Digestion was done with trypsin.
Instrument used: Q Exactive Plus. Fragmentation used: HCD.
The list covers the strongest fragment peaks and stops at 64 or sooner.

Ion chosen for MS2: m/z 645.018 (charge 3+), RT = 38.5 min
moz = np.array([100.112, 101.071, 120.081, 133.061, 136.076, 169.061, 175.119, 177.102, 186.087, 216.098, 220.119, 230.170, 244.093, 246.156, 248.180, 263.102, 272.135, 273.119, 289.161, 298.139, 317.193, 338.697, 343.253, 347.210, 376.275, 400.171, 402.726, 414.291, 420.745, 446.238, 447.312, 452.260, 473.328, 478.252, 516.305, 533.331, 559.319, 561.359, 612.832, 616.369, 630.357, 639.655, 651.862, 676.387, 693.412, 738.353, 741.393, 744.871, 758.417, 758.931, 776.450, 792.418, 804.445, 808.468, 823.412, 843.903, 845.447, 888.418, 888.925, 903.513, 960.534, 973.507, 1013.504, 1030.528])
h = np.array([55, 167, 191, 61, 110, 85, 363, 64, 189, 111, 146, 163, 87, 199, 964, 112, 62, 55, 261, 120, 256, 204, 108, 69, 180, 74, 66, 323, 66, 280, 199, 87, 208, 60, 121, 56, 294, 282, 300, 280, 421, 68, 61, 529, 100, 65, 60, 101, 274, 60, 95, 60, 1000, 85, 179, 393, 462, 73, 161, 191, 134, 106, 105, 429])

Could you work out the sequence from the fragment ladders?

The precursor is at m/z 645.018, its charge is 3+, and its neutral mass is 1932.032 Da.

y ions, from the C-terminus, starting at water plus a proton (19.018):
y1 175.119: +156.101 = R
y2 246.156: +71.037 = A
y3 317.193: +71.037 = A
y4 446.238: +129.045 = E
y5 559.319: +113.081 = L/I
y6 630.357: +71.038 = A
y7 758.417: +128.060 = Q
y8 845.447: +87.030 = S
y9 973.507: +128.060 = Q
y10 1030.528: +57.021 = G
Taking the last y ion from MH+ leaves 902.51 = an unresolved gap

With a proton (1.007) as the starting point, the b ladder from the N-terminus reads:
b1 343.253: +342.246 = L/I with the terminal +229.16
b2 414.291: +71.038 = A
b3 561.359: +147.068 = F
b4 676.387: +115.028 = D
b5 804.445: +128.058 = Q
b6 903.513: +99.068 = V
b7 960.534: +57.021 = G

matched_peptide = (tmt)-LAFDQVGQSQALEAAR; calculated_mass = 1932.027 Da. Caveat: nothing in these steps tells L from I.

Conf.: 99%
Identified fragments: 101.07 [immonium Q]; 120.08 [immonium F]; 175.12 [y1]; 186.09 [GQ internal]; 216.10 [QS internal]; 230.17 [whole tag]; 244.09 [DQ internal]; 246.16 [y2]; 263.10 [FD internal]; 273.12 [GQS internal]; 317.19 [y3]; 343.25 [b1]; 414.29 [b2]; 446.24 [y4]; 478.25 [y9-H2O^2+]; 559.32 [y5]; 561.36 [b3]; 630.36 [y6]; 676.39 [b4]; 741.39 [y7-NH3]; 758.42 [y7]; 776.45 [a5]; 804.45 [b5]; 845.45 [y8]; 903.51 [b6]; 960.53 [b7]; 973.51 [y9]; 1013.50 [y10-NH3]; 1030.53 [y10]